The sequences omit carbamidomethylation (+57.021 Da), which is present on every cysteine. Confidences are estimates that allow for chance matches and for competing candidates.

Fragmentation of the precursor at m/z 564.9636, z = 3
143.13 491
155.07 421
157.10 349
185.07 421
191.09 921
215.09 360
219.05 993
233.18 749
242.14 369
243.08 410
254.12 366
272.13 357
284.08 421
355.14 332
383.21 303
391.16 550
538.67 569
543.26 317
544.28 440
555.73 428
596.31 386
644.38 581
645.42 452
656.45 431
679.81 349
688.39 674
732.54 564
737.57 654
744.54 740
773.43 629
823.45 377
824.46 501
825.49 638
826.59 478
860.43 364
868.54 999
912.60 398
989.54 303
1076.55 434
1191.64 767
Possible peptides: {"FAVALDSEQNNIHVK[Label:13C(6)15N(2)]": "99%"}
Share of listed intensity explained: 39% | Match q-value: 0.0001 | Species: Homo sapiens | Residues the ladder does not order: A4-L5, N10-I12
Peak labels: 155.07 [y_1], 254.12 [y_2], 391.16 [y_3], 732.54 [y_6], 860.43 [y_7], 989.54 [y_8], 1076.55 [y_9], 1191.64 [y_10], 596.31 [y_10^2+], 688.39 [y_12^2+], 773.43 [y_14^2+], 219.05 [b_2], 191.09 [a_2], 538.67 [y_9^2+ or b_10^2+]

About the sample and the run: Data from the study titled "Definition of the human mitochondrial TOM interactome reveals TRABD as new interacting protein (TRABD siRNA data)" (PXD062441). Sampled organism(s): Homo sapiens. Recorded for this sample: strain: HEK293 Flp-In T-REx; material: whole cell lysate; medium: SILAC DMEM high glucose with 10% dialyzed FBS; time: 72 h after siRNA transfection; silac mix: TRABD siRNA versus non-targeting siRNA. Peptides were generated by digestion with trypsin. MS instrument: Orbitrap Ascend | fragmentation: HCD. Fragments were measured at unit resolution, so match them within 0.5 m/z.